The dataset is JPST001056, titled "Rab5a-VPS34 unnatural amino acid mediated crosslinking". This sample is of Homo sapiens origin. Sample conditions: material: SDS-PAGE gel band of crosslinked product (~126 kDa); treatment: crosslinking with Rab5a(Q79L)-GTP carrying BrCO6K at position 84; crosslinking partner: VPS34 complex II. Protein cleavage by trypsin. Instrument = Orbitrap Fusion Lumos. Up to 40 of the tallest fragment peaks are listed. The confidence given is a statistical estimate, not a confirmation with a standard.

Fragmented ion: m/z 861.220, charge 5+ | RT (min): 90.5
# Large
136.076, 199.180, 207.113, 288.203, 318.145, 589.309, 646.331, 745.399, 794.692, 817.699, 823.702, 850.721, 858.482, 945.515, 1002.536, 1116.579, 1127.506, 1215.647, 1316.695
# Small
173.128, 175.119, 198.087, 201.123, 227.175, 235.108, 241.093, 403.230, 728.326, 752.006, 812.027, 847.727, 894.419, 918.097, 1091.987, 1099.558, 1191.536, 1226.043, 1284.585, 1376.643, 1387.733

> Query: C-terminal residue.
R, that is, arginine.

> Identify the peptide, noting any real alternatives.
ILDQKEDGC[+57.0215]VVDMHHFNSGAQSVLAYATVNGSLVGWDLR
Probability: 99%

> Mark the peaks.
136.08: immonium Y, 173.13: TV-CO internal, 175.12: y1, 199.18: a2, 201.12: TV internal, 207.11: AY-CO internal, 227.18: b2, 235.11: AY internal, 288.20: y2, 403.23: y3, 589.31: y4, 646.33: y5, 728.33: b19³⁺, 745.40: y6, 752.01: b20³⁺, 794.69: b21³⁺, 823.70: b22³⁺, 858.48: y7, 894.42: b24³⁺, 918.10: b25³⁺, 945.52: y8, 1002.54: y9, 1091.99: b19²⁺, 1099.56: y10-NH3, 1116.58: y10, 1127.51: b20²⁺, 1191.54: b21²⁺, 1215.65: y11, 1226.04: b22-H2O²⁺, 1284.59: b23²⁺, 1316.70: y12, 1376.64: b25²⁺, 1387.73: y13

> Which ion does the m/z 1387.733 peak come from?
m/z: 1387.733 | Ion: y13 | Description: the last 13 residues (ATVNGSLVGWDLR), charge 1+

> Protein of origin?
Phosphoinositide 3-kinase regulatory subunit 4 (PIK3R4, Q99570), residues 1089 to 1127.

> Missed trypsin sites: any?
Cleavage did not occur after K5; the total is 1.

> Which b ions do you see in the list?
b2, b19, b20, b21, b22, b23, b24 and b25.